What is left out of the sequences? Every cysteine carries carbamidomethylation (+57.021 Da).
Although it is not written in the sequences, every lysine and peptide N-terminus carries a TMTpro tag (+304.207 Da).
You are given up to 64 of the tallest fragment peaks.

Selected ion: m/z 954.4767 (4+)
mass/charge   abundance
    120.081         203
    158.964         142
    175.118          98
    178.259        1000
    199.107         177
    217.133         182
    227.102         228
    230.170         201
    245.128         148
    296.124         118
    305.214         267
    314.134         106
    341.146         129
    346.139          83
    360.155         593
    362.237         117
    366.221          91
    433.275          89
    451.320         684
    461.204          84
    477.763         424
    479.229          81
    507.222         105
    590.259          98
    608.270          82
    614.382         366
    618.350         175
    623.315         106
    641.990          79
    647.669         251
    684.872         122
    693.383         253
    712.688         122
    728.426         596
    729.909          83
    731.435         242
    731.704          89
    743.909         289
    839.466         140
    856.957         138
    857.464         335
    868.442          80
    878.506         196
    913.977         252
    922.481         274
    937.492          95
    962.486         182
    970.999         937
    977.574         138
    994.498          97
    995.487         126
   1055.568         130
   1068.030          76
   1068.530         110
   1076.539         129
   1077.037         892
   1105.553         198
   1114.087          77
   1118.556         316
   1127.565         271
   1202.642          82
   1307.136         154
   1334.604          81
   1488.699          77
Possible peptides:
1) GAGGALFVHRDTPENNPDTPFDFTPENYK 99%
Elemental formula: C159[13C]14H254N40[15N]4O53
Share of listed intensity explained: 75%
Cleavages seen: 20 of 28
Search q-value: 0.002
Precursor neutral mass: 3813.878 Da
Assignments:
451.320  y1
614.382  y2
728.426  y3
857.464  y4
477.763  y5²⁺
1055.568  y6
1202.642  y7
362.237  b1
433.275  b2
618.350  b5
731.435  b6
878.506  b7
977.574  b8
693.383  b11²⁺
743.909  b12²⁺
856.957  b14²⁺
913.977  b15²⁺
970.999  b16²⁺
647.669  b16³⁺
1077.037  b18²⁺
1127.565  b19²⁺
1307.136  b22²⁺
839.466  y4-H2O
937.492  y5-NH3
684.872  b11-NH3²⁺
962.486  b16-NH3²⁺
1068.030  b18-H2O²⁺
1068.530  b18-NH3²⁺
1118.556  b19-H2O²⁺
199.107  internal TP
217.133  internal PF-CO
227.102  internal PE
245.128  internal PF
296.124  internal DTP-H2O
314.134  internal DTP
341.146  internal PEN
360.155  internal PFD
461.204  internal DTPF
507.222  internal PFDF
608.270  internal PFDFT
120.081  imm F
305.214  whole tag

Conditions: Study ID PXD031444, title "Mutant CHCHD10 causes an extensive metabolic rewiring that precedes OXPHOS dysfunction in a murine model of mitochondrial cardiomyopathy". The sample was taken from Mus musculus. Experimental condition: material: heart. Proteins were digested with trypsin. How were the spectra acquired? On Orbitrap Fusion Lumos, using HCD.